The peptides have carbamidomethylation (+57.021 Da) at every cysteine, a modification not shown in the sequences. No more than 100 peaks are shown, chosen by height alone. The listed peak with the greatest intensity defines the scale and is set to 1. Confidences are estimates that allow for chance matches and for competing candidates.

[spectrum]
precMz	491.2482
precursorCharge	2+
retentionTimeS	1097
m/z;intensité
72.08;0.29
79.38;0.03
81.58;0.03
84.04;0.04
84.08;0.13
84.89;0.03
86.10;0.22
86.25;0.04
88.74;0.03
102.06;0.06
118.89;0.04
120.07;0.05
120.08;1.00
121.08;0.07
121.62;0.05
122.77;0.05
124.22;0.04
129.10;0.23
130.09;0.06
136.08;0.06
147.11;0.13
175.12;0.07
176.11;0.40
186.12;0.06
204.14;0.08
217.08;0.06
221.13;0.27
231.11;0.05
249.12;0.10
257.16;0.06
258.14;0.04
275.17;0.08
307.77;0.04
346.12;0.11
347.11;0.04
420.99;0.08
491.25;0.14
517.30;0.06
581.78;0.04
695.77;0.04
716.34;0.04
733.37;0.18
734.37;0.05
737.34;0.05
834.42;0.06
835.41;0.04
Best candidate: FTSEELQK
Conf.: 99%
Mods: none; Formula: C43H68N10O16; Calculated mass: 980.4815 Da; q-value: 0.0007; Organism: Aspergillus brasiliensis; Precursor neutral mass: 980.482 Da; Order not shown by the fragments: S3-E4, E5-L6
Interpreted peaks:
m/z 147.11: y1
m/z 275.17: y2
m/z 517.30: y4
m/z 733.37: y6
m/z 834.42: y7
m/z 249.12: b2
m/z 129.10: y1-H2O
m/z 130.09: y1-NH3
m/z 257.16: y2-H2O
m/z 258.14: y2-NH3
m/z 716.34: y6-NH3
m/z 231.11: b2-H2O
m/z 221.13: a2
m/z 491.25: precursor^2
m/z 217.08: int(SE)
m/z 346.12: int(SEE)
m/z 84.04: E-H2O immonium
m/z 84.08: K-NH3 immonium
m/z 86.10: L/I immonium
m/z 102.06: E immonium
m/z 120.08: F immonium
m/z 121.08: F immonium iso1
m/z 734.37: y6 iso1
m/z 835.41: y7 iso1

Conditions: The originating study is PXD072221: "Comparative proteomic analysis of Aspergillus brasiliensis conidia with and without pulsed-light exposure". This one is from Aspergillus brasiliensis CBS 101740. Sample conditions: strain: CBS 101740; material: conidia; treatment: pulsed light; dose: 1.24 J/cm2. Digestion: trypsin. Instrument: Q Exactive HF.